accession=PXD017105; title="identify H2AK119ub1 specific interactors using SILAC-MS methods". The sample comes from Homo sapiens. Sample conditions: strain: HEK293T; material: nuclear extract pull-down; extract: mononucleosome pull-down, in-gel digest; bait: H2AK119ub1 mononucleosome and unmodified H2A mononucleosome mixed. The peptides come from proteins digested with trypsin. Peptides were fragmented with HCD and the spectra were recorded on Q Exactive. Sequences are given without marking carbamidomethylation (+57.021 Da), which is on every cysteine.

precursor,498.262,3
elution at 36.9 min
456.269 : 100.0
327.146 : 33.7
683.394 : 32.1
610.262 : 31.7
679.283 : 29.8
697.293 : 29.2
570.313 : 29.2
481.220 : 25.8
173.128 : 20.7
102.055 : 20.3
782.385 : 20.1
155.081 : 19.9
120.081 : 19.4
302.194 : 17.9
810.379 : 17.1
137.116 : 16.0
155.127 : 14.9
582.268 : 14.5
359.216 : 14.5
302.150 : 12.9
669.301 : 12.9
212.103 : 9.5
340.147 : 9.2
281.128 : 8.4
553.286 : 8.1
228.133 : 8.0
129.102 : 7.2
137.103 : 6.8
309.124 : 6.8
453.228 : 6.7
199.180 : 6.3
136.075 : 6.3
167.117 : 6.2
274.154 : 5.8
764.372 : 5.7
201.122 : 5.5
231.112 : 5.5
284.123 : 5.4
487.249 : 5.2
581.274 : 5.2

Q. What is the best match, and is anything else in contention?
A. R(+10)CPGESLINPGFK(+8), high

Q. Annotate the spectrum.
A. y1 +K(+8) at 155.13; y2 +F at 302.19; y3 +G at 359.22; y4 +P at 456.27; y5 +N at 570.31; y6 +I at 683.39; b2 +R(+10)C at 327.15; b4 +PG at 481.22; b5 +E at 610.26; b6 +S at 697.29; b7 +L at 810.38; y1-H2O at 137.12; y5-NH3 at 553.29; b6-H2O at 679.28; b6-H2O++ at 340.15; b8-H2O++ at 453.23; a5 at 582.27; a6 at 669.30; a7 at 782.39; int PG at 155.08; int SL-CO at 173.13; int SL at 201.12; int NP at 212.10; int IN at 228.13; int PGE at 284.12; int PGF at 302.15; E immonium at 102.06; F immonium at 120.08

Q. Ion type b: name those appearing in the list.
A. b2, b4, b5, b6 and b7.

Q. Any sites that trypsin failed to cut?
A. None.

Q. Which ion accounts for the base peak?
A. The peak at m/z 456.269 is y4: the last 4 residues (PGFK), charge 1+.